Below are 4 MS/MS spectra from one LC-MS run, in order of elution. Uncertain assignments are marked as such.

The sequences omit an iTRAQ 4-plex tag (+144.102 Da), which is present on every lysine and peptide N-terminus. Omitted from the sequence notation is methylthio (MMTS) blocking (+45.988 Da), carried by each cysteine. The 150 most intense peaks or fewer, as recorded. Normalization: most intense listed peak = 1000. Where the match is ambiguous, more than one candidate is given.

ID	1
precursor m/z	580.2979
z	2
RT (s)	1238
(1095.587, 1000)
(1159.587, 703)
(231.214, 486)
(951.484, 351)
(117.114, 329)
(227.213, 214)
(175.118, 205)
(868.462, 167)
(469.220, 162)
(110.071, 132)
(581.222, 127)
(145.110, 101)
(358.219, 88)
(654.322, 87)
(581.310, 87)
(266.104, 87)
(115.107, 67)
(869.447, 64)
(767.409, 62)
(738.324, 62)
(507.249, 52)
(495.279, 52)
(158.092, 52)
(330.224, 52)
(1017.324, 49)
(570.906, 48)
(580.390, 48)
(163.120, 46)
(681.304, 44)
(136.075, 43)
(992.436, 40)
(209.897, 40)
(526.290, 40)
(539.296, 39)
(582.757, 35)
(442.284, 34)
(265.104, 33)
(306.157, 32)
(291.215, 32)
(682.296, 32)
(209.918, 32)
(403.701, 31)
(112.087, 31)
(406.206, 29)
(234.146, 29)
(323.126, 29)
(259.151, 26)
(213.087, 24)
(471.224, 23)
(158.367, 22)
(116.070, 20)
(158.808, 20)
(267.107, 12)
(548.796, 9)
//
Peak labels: 112.09 -> imm. R-17 | 115.11 -> reporter ion | 117.11 -> reporter ion | 145.11 -> cleaved tag | 158.09 -> y1-17 | 175.12 -> y1 | 406.21 -> y4 | 507.25 -> y5 | 654.32 -> y6 | 767.41 -> y7 | 868.46 -> y8 | 1159.59 -> precursor
Top hit: M[Oxidation]TLFTGSSR (probable)

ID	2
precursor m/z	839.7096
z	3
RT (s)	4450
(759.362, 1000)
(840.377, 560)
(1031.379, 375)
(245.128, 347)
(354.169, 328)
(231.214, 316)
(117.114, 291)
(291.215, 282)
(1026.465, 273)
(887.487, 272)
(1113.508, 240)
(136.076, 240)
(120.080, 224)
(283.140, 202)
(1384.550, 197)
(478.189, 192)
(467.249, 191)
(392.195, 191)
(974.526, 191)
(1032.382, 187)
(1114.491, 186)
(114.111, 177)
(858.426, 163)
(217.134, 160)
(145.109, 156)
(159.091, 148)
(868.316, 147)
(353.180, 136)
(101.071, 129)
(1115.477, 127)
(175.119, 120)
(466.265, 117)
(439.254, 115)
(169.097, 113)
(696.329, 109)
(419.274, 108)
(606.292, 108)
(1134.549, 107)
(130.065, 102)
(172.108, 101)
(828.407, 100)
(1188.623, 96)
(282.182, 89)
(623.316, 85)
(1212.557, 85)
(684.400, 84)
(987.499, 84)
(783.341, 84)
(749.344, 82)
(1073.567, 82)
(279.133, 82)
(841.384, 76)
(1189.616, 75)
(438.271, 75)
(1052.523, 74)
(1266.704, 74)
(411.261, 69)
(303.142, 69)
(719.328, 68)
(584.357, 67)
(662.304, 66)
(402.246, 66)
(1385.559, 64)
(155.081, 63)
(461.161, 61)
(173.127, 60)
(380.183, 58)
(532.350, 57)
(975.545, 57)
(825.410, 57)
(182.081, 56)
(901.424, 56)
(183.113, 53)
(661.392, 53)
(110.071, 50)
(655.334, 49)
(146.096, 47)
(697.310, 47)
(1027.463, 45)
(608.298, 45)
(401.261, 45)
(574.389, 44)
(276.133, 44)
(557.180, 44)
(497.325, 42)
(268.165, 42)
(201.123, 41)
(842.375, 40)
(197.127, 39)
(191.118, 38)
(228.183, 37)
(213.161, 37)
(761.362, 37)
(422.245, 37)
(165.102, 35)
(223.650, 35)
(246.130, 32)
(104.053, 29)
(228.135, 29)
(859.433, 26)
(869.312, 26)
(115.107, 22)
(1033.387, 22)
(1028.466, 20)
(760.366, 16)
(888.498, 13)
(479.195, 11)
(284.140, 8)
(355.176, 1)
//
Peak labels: 101.07 -> imm. Q | 104.05 -> imm. M | 114.11 -> reporter ion | 115.11 -> reporter ion | 117.11 -> reporter ion | 120.08 -> imm. F | 136.08 -> imm. Y | 145.11 -> cleaved tag | 159.09 -> imm. W | 175.12 -> y1 | 268.17 -> internal VPA | 283.14 -> internal PGQ | 284.14 -> internal PGQ 13C | 380.18 -> y7(2+) | 461.16 -> y4-17 | 478.19 -> y4 | 479.20 -> y4 13C | 662.30 -> y6 | 719.33 -> b5 | 759.36 -> y7 | 760.37 -> y7 13C | 825.41 -> y15(2+) | 858.43 -> y8 | 859.43 -> y8 13C | 868.32 -> b6 | 869.31 -> b6 13C | 1031.38 -> b7 | 1032.38 -> b7 13C | 1033.39 -> b7 13C2 | 1384.55 -> b11 | 1385.56 -> b11 13C
Top hit: SGPWM[Oxidation]CYPGQAFQVPALPGCR (likely) or SGPW[Oxidation]MCYPGQAFQVPALPGCR (unlikely)
Positional isomers that this scan does not fully resolve.

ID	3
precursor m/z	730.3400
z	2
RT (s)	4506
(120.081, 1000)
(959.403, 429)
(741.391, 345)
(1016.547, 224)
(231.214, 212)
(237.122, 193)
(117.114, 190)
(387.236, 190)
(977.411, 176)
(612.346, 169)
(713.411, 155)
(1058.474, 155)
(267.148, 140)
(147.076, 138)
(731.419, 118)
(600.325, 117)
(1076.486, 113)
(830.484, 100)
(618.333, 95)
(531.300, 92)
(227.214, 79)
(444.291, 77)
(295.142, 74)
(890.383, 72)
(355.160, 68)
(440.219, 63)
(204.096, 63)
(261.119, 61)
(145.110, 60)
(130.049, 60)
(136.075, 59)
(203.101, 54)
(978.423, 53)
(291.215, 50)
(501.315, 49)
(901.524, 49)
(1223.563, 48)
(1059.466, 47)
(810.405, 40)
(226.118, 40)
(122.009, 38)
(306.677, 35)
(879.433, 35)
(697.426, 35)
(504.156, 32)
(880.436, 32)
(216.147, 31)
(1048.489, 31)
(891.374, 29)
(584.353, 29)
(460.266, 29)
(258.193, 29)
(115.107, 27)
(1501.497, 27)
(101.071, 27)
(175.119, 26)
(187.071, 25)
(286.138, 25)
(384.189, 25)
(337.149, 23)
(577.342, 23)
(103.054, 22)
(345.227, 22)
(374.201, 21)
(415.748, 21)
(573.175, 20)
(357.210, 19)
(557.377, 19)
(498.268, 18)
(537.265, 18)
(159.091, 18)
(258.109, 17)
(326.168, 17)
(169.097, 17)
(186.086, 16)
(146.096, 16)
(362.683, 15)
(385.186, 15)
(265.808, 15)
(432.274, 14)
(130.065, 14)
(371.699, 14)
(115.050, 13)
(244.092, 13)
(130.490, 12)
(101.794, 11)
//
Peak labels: 101.07 -> imm. Q | 115.11 -> reporter ion | 117.11 -> reporter ion | 120.08 -> imm. F | 145.11 -> cleaved tag | 226.12 -> internal PQ | 237.12 -> y2 | 258.11 -> internal QE | 258.19 -> b1 | 267.15 -> internal FF-28 | 295.14 -> internal FF | 337.15 -> internal EPQ-18 | 355.16 -> internal EPQ | 384.19 -> y3 | 387.24 -> b2 | 504.16 -> internal PQEC | 584.35 -> a4 | 612.35 -> b4 | 741.39 -> b5 | 890.38 -> b6 | 959.40 -> b7-18 | 977.41 -> b7 | 978.42 -> b7 13C | 1048.49 -> a8 | 1058.47 -> b8-18 | 1076.49 -> b8 | 1223.56 -> b9
Top hit: IEPQECSVFFA (confident)

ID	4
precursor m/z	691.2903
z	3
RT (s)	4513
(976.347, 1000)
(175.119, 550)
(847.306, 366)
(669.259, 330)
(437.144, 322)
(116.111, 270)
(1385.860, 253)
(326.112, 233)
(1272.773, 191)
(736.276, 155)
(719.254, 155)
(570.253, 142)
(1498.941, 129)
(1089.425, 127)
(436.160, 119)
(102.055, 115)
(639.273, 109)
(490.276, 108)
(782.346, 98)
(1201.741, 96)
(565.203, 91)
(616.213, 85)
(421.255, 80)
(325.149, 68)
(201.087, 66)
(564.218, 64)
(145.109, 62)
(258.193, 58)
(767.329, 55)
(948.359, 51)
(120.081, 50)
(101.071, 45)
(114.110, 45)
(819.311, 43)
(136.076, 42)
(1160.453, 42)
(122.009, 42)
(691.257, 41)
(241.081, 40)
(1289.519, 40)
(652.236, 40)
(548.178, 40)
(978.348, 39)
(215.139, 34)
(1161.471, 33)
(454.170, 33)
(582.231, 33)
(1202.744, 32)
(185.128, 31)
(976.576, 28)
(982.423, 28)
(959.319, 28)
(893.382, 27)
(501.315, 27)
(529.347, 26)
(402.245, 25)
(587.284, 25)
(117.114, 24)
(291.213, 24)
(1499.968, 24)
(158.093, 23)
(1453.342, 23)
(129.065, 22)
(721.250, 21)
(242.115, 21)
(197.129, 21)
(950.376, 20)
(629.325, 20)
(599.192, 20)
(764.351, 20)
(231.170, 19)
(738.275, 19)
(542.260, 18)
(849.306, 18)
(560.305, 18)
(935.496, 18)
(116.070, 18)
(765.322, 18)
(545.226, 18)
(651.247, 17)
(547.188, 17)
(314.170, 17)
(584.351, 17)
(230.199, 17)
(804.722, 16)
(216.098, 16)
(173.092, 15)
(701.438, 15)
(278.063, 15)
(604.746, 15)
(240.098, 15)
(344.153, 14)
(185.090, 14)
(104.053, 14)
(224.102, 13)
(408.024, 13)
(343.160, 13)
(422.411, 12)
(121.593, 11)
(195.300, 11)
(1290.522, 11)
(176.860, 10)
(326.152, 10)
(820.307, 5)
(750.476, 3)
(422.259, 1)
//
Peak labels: 101.07 -> imm. Q | 102.06 -> imm. E | 114.11 -> reporter ion | 116.11 -> reporter ion | 117.11 -> reporter ion | 136.08 -> imm. Y | 145.11 -> cleaved tag | 158.09 -> y1-17 | 175.12 -> y1 | 230.20 -> a1 | 258.19 -> b1 | 314.17 -> internal ELA | 344.15 -> internal SQQ | 421.26 -> b2 | 422.26 -> b2 13C | 542.26 -> a3 | 570.25 -> b3 | 691.26 -> a4 | 719.25 -> b4 | 819.31 -> a5 | 820.31 -> a5 13C | 847.31 -> b5 | 948.36 -> a6 | 959.32 -> b6-17 | 976.35 -> b6 | 1089.43 -> b7 | 1160.45 -> b8 | 1289.52 -> b9 | 1290.52 -> b9 13C
Top hit: LYCCQELAEISQQCR with an M+3 precursor (possible) or LYCCQELAEISQQ[Deamidated]CR with an M+2 precursor (unlikely) or LYCCQELAEISQ[Deamidated]QCR with an M+2 precursor (unlikely)
The extra dalton could be deamidation or an isotope peak.

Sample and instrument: Organisms in this study: Triticum aestivum and Triticum turgidum subsp. durum. Amylase/trypsin inhibitors (ATIs) were silenced in common wheat (Bobwhite, by RNAi) and durum wheat (Svevo, by CRISPR-Cas9 editing), and controls and silenced lines were compared by several LC-MS/MS quantitation approaches. In this iTRAQ dataset each durum or common wheat repetition combined the control cultivar (two channels) and one silenced line (two channels) in a 4-plex, fractionated into 12 high-pH fractions. Sample conditions: material: wholemeal flour (grain); extract: total extractable protein (50% 1-propanol, Tris-HCl, DTT), tryptic peptides; itraq mix: control cultivar (114, 116) and ATI-silenced line (115, 117). Proteins were proteolysed with trypsin. Source instrument: Q Exactive HF.